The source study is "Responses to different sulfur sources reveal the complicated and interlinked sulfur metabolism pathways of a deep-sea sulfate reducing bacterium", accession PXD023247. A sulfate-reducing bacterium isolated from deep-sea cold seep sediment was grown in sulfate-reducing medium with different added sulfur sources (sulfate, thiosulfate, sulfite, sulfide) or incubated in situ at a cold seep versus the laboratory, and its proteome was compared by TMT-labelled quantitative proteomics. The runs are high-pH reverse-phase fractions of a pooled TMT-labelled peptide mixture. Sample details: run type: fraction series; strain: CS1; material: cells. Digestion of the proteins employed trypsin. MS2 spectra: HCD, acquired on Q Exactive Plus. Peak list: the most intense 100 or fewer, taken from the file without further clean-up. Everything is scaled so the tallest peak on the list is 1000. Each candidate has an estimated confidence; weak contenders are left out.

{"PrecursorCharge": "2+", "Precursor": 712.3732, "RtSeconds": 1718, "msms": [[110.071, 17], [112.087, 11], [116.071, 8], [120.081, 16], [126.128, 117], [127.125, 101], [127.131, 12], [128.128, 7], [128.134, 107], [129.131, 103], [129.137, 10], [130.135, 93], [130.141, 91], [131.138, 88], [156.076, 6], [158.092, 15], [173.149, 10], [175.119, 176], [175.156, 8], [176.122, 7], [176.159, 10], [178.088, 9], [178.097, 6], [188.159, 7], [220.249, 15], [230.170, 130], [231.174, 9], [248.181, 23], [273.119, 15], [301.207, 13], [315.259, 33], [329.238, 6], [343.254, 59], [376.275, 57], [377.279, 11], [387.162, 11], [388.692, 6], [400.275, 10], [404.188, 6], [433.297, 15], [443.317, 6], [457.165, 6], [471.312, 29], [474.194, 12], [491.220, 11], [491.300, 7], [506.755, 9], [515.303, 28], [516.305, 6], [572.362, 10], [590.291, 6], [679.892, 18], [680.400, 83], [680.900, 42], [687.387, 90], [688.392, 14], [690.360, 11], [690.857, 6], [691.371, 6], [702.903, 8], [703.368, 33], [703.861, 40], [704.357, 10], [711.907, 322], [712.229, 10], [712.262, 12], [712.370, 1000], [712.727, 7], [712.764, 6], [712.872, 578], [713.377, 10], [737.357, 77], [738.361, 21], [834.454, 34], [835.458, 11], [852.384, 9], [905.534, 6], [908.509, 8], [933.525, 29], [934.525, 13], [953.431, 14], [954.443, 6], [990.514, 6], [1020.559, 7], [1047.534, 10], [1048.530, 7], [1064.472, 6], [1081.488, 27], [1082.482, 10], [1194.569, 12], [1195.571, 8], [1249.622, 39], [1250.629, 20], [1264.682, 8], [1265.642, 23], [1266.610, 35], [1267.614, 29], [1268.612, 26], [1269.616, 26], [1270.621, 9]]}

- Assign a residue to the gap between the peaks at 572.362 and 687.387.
  They sit 115.025 apart, and that matches aspartate (D) (residue mass 115.027).

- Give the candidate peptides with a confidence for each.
  [TMT6plex]-LQTDFVSNDR [secure]

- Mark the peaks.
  [(712.370, "precursor(2+)"), (712.872, "precursor(2+) iso1"), (175.119, "y1"), (230.170, "cleaved tag"), (126.128, "reporter ion"), (128.134, "reporter ion"), (129.131, "reporter ion"), (127.125, "reporter ion"), (130.135, "reporter ion"), (130.141, "reporter ion"), (687.387, "b4"), (131.138, "reporter ion"), (737.357, "y6"), (343.254, "b1"), (703.861, "precursor-NH3(2+)"), (1249.622, "b9"), (834.454, "b5"), (315.259, "a1"), (703.368, "precursor-H2O(2+)"), (471.312, "b2"), (933.525, "b6"), (1081.488, "y9"), (738.361, "y6 iso1"), (1250.629, "b9 iso1"), (120.081, "imm. F"), (273.119, "y2-NH3"), (158.092, "y1-NH3"), (953.431, "y8"), (688.392, "b4 iso1"), (934.525, "b6 iso1"), (474.194, "y4-NH3"), (127.131, "reporter ion"), (491.220, "y4"), (387.162, "y3-NH3"), (112.087, "imm. R-NH3"), (835.458, "b5 iso1"), (1082.482, "y9 iso1"), (572.362, "b3"), (129.137, "reporter ion"), (704.357, "precursor-NH3(2+) iso1"), (713.377, "precursor(2+) iso2"), (852.384, "y7"), (231.174, "cleaved tag iso1"), (176.122, "y1 iso1"), (1020.559, "b7"), (128.128, "reporter ion"), (404.188, "y3"), (443.317, "a2"), (905.534, "a6"), (590.291, "y5"), (1064.472, "y9-NH3")]

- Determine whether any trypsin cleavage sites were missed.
  Missed cleavages: none.

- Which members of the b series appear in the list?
  b1, b2, b3, b4, b5, b6, b7 and b9.

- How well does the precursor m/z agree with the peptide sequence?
  Calculated m/z: 712.3726; error: +0.9 ppm.

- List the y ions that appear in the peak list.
  y1, y3, y4, y5, y6, y7, y8 and y9.